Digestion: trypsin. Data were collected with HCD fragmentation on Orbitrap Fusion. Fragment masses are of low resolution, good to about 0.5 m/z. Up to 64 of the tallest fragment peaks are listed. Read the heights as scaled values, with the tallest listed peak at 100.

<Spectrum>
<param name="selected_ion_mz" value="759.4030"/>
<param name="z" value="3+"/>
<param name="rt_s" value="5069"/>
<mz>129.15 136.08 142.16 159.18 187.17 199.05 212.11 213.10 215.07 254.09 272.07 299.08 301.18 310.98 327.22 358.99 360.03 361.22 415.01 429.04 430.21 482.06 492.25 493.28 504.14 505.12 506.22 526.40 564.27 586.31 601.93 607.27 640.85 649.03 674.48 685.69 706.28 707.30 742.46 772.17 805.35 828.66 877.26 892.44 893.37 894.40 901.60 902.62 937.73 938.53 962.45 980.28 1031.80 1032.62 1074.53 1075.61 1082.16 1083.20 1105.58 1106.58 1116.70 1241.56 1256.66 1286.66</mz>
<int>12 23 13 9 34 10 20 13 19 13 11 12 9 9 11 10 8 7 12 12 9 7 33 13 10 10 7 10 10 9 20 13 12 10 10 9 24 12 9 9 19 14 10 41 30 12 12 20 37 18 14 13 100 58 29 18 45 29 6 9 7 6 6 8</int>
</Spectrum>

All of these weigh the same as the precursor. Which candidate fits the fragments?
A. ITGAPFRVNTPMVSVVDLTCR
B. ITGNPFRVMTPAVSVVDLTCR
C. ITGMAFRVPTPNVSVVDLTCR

It's C: ITGMAFRVPTPNVSVVDLTCR.

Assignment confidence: 99%
Peak labels:
187.17 → a2
215.07 → b2
254.09 → b3-H2O
272.07 → b3
492.25 → y4
493.28 → y4 13C
586.31 → b11^2
601.93 → y11^2 or y16^3
607.27 → y5
706.28 → y6
707.30 → y6 13C
805.35 → y7
828.66 → y15^2
892.44 → y8
893.37 → y8 13C
937.73 → y17^2
1031.80 → y19^2
1074.53 → b10
1075.61 → b10 13C
1082.16 → y20^2
1105.58 → y10
1286.66 → y12-NH3